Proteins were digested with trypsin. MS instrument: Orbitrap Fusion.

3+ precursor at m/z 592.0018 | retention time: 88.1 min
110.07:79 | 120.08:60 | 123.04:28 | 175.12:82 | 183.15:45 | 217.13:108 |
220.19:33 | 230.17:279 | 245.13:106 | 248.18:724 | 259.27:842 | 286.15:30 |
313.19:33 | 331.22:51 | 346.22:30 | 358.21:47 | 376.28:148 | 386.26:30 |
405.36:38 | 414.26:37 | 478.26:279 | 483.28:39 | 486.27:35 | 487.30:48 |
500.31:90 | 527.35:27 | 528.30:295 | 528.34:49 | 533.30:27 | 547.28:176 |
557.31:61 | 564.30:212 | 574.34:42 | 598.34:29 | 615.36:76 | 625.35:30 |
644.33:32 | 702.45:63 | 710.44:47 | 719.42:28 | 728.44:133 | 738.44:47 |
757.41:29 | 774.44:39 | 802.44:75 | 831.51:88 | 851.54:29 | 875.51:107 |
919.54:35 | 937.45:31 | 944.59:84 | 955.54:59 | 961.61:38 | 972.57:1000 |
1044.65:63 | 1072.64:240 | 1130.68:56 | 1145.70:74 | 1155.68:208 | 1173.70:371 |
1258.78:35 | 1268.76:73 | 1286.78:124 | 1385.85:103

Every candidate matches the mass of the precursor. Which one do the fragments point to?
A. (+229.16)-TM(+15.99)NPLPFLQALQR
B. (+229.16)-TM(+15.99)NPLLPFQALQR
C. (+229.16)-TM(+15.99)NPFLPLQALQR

It is A, (+229.16)-TM(+15.99)NPLPFLQALQR. A count of matched b and y ions gives 9 for A, 7 for B and 6 for C.

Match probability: 99%
Peaks accounted for:
175.12,y1
487.30,y4
615.36,y5
728.44,y6
875.51,y7
972.57,y8
331.22,b1
478.26,b2
802.44,b5
286.15,y2-NH3
598.34,y5-NH3
955.54,y8-NH3
414.26,b2-CH4SO
528.30,b3-CH4SO
625.35,b4-CH4SO
738.44,b5-CH4SO
564.30,a3
774.44,a5
313.19,internal LQA
358.21,internal LPF
486.27,internal PFLQ
557.31,internal PFLQA
120.08,Imm-F
230.17,intact tag